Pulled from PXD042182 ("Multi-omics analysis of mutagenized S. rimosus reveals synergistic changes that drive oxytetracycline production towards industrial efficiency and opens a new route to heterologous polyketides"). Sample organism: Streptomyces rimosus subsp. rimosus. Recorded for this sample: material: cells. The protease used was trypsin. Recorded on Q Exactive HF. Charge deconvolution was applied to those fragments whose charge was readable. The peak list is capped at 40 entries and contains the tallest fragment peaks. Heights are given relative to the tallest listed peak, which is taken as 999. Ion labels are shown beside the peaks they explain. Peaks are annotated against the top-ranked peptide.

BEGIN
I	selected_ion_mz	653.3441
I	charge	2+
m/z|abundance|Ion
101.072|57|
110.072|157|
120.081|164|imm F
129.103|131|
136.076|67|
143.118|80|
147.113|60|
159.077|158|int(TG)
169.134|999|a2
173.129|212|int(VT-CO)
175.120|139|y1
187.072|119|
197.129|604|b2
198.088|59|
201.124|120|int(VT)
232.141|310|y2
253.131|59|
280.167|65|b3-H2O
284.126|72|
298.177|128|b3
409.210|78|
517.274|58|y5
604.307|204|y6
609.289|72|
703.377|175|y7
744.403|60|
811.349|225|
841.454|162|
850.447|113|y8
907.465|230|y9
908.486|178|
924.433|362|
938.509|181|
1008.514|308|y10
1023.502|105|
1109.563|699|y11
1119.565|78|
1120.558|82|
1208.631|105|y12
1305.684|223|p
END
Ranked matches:
* PVTTGFVSGLDGR, probability 99%
Precursor error: +0.9 ppm; Explained intensity: 67%; Backbone bonds with an ion: 10 of 12; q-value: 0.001; From protein: Phthiocerol synthesis polyketide synthase type I PpsE (ppsE1, A0ABY3YRZ8); Organism: Streptomyces rimosus; Measured neutral mass: 1304.674 Da; Residues whose order the peaks leave open: G9-D11